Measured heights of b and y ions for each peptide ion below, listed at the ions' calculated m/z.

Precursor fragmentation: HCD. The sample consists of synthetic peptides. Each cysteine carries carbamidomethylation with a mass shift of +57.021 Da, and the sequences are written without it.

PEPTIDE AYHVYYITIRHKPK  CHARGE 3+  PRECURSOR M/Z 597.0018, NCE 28
147.113	11	y1
235.108	6	b2
244.166	43	y2
372.167	70	b3
372.261	2	y3
440.280	2	y7²⁺
471.235	23	b4
496.822	4	y8²⁺
578.353	15	y9²⁺
634.298	6	b5
640.843	2	b10²⁺
659.885	98	y10²⁺
709.419	100	y11²⁺
773.420	30	b12²⁺
777.949	66	y12²⁺
859.480	2	y13²⁺
879.552	6	y7
992.636	2	y8
1155.700	4	y9

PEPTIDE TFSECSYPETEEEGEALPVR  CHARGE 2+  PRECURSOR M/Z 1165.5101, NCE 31
175.119	6	y1
249.123	11	b2
336.155	4	b3
371.240	42	y3
465.198	5	b4
484.324	9	y4
555.361	12	y5
625.229	3	b5
684.404	1	y6
712.261	1	b6
728.352	5	y13²⁺
741.425	13	y7
809.883	1	y14²⁺
870.468	9	y8
875.324	3	b7
972.377	3	b8
999.511	11	y9
1128.553	7	y10
1229.601	12	y11
1358.643	5	y12
1455.696	100	y13
1618.760	5	y14
1705.792	3	y15

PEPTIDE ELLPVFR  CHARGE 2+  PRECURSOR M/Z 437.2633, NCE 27
175.119	3	y1
243.134	23	b2
259.658	47	y4²⁺
316.200	5	y5²⁺
322.187	7	y2
356.218	1	b3
421.256	7	y3
518.309	100	y4
631.393	19	y5

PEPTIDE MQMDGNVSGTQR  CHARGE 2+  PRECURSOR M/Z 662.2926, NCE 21
175.119	2	y1
260.106	85	b2
303.178	3	y2
391.147	14	b3
404.225	3	y3
461.247	17	y4
506.174	10	b4
532.743	11	y10²⁺
548.279	55	y5
596.772	15	y11²⁺
647.347	18	y6
677.238	4	b6
761.390	8	y7
776.307	13	b7
818.411	24	y8
863.339	4	b8
933.438	40	y9
1021.408	3	b10
1064.479	100	y10
1192.537	3	y11

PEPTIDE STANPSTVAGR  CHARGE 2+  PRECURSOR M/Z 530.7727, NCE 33
175.119	4	y1
189.087	18	b2
232.140	3	y2
260.124	3	b3
303.178	8	y3
344.193	20	y7²⁺
374.167	7	b4
401.214	2	y8²⁺
402.246	7	y4
503.294	8	y5
590.326	14	y6
687.378	100	y7
801.421	19	y8
872.458	25	y9

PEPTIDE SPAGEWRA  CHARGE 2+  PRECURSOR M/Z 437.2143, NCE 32
185.092	25	b2
246.156	2	y2
256.129	6	b3
313.151	1	b4
393.698	30	y7²⁺
432.235	29	y3
561.278	6	y4
618.299	77	y5
689.337	100	y6
786.389	8	y7

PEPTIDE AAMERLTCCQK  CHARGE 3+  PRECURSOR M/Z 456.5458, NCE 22
143.081	13	b2
483.236	2	y7²⁺
547.758	17	y8²⁺
595.233	2	y4
613.278	100	y9²⁺
648.797	28	y10²⁺

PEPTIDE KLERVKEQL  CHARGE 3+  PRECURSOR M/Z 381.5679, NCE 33
132.102	100	y1
242.186	4	b2
260.160	6	y2
264.169	6	b4²⁺
313.703	26	b5²⁺
371.229	4	b3
377.750	8	b6²⁺
386.737	28	y6²⁺
442.272	40	b7²⁺
451.259	58	y7²⁺
506.301	8	b8²⁺
507.801	68	y8²⁺
517.298	2	y4
527.330	3	b4
626.398	39	b5
754.493	3	b6
772.468	4	y6
901.510	6	y7

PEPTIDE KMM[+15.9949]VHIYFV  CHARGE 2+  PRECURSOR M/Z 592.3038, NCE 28
118.086	8	y1
260.143	3	b2
265.155	94	y2
322.156	37	b5²⁺
378.698	72	b6²⁺
428.218	18	y3
460.230	100	b7²⁺
506.247	8	b4
533.764	63	b8²⁺
643.305	78	b5
756.390	82	b6
919.453	68	b7
924.465	7	y7
1055.505	9	y8
1066.521	8	b8

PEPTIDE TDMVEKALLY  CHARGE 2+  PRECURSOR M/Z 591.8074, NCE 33
182.081	100	y1
217.082	92	b2
295.165	34	y2
348.122	49	b3
447.191	14	b4
576.233	13	b5
607.381	18	y5
704.328	8	b6
736.424	40	y6
775.365	64	b7
835.492	27	y7
888.450	70	b8
966.533	14	y8
1001.534	14	b9